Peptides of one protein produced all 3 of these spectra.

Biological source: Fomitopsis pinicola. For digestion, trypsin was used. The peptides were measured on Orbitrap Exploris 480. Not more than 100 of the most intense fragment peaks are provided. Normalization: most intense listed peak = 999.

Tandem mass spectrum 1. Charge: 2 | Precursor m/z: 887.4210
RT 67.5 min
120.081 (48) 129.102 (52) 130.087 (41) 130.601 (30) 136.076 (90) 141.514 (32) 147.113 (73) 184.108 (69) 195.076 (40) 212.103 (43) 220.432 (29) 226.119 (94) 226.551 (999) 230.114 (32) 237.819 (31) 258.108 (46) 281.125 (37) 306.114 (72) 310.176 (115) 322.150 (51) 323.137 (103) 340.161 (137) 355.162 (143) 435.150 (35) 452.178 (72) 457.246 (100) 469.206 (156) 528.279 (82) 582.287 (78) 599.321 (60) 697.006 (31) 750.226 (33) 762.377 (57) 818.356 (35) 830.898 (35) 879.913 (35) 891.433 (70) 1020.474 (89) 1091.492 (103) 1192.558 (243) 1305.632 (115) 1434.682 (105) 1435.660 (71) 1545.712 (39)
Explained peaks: 147.113 -> y1+ +K, 310.176 -> y2+ +Y, 457.246 -> y3+ +F, 528.279 -> y4+ +A, 599.321 -> y5+ +A, 762.377 -> y6+ +Y, 891.433 -> y7+ +E, 1020.474 -> y8+ +E, 1091.492 -> y9+ +A, 1192.558 -> y10+ +T, 1305.632 -> y11+ +I, 1434.682 -> y12+ +E, 212.103 -> b2+ +NP, 340.161 -> b3+ +Q, 469.206 -> b4+ +E, 582.287 -> b5+ +I, 129.102 -> y1-H2O+, 130.087 -> y1-NH3+, 1545.712 -> y13-NH3+, 195.076 -> b2-NH3+, 322.150 -> b3-H2O+, 323.137 -> b3-NH3+, 452.178 -> b4-NH3+, 184.108 -> a2+, 226.119 -> internal PQ, 230.114 -> internal QE-CO, 258.108 -> internal QE, 355.162 -> internal PQE, 120.081 -> imm. F, 136.076 -> imm. Y
Match: NPQEITAEEYAAFYK
Probability: 99%
Alternatives: none

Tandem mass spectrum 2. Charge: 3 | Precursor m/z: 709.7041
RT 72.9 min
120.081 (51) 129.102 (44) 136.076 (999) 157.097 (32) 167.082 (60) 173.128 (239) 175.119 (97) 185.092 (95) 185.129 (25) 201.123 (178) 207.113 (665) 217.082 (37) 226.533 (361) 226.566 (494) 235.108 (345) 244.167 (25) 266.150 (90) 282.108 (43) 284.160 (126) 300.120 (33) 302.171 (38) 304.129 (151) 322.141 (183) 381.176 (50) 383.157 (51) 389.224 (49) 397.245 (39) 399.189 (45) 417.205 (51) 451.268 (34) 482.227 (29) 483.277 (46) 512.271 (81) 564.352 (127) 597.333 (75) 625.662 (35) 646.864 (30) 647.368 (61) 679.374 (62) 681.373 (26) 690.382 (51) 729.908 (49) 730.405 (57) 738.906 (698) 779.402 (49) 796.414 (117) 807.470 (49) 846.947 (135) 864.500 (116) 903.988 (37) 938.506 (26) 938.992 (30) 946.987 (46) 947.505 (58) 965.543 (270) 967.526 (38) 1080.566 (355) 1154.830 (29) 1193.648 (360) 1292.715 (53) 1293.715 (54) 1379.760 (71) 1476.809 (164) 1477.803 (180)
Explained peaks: 175.119 -> y1+ +R, 451.268 -> y3+ +YI, 564.352 -> y4+ +L, 679.374 -> y5+ +D, 807.470 -> y6+ +K, 864.500 -> y7+ +G, 965.543 -> y8+ +T, 483.277 -> y8++, 1080.566 -> y9+ +D, 1193.648 -> y10+ +L, 597.333 -> y10++, 1292.715 -> y11+ +V, 646.864 -> y11++, 1379.760 -> y12+ +S, 690.382 -> y12++, 1476.809 -> y13+ +P, 738.906 -> y13++, 796.414 -> y14++ +D, 846.947 -> y15++ +T, 946.987 -> y17++ +SL, 235.108 -> b2+ +YA, 322.141 -> b3+ +S, 681.373 -> y12-H2O++, 729.908 -> y13-H2O++, 730.405 -> y13-NH3++, 938.506 -> y17-NH3++, 304.129 -> b3-H2O+, 417.205 -> b4-H2O+, 207.113 -> a2+, 157.097 -> internal PS-CO, 167.082 -> internal PS-H2O, 173.128 -> internal SL-CO, 185.092 -> internal PS, 201.123 -> internal SL, 217.082 -> internal TD, 266.150 -> internal PSV-H2O, 282.108 -> internal DPS-H2O, 284.160 -> internal PSV, 300.120 -> internal DPS, 302.171 -> internal SLT, 397.245 -> internal PSVL, 399.189 -> internal DPSV, 512.271 -> internal PSVLD, 136.076 -> imm. Y, 1293.715 -> y11+ isotope, 1477.803 -> y13+ isotope
Match: YASLTDPSVLDTGKDLYIR
Probability: 99%
Alternatives: none

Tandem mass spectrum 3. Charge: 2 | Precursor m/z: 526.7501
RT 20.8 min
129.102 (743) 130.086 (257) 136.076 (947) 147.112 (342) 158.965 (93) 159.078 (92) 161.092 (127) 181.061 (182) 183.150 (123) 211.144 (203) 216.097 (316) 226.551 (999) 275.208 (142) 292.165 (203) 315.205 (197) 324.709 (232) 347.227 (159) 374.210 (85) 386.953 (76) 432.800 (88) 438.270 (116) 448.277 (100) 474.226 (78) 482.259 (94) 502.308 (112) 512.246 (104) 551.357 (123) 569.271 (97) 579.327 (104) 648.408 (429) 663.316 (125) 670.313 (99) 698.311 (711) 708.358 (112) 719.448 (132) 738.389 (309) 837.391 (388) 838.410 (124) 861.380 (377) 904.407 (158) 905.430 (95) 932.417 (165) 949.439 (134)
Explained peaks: 147.112 -> y1+ +K, 347.227 -> y3+ +SL, 448.277 -> y4+ +T, 708.358 -> y6+ +EM, 837.391 -> y7+ +E, 216.097 -> b2+ +SQ, 129.102 -> y1-H2O+, 130.086 -> y1-NH3+, 474.226 -> y8-H2O++
Match: SQEEMTSLK
Probability: 99%
Alternatives: none
Likely co-fragmented peptide: ERPEGEYAPLYKK, 3+, precursor 527.28. Ions: 275.208 -> y2+, 438.270 -> y3+, 512.246 -> b4+, 551.357 -> y4+, 648.408 -> y5+, 698.311 -> b6+, 719.448 -> y6+

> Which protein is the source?
Histidine kinase/HSP90-like ATPase domain-containing protein (FOMPIDRAFT_1109676, S8EQ62, Fomitopsis schrenkii).

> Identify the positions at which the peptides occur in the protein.
YASLTDPSVLDTGKDLYIR (47-65), NPQEITAEEYAAFYK (273-287), SQEEMTSLK (443-451).

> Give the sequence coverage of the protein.
The sequence coverage is 43 of 702 residues, equal to 6%.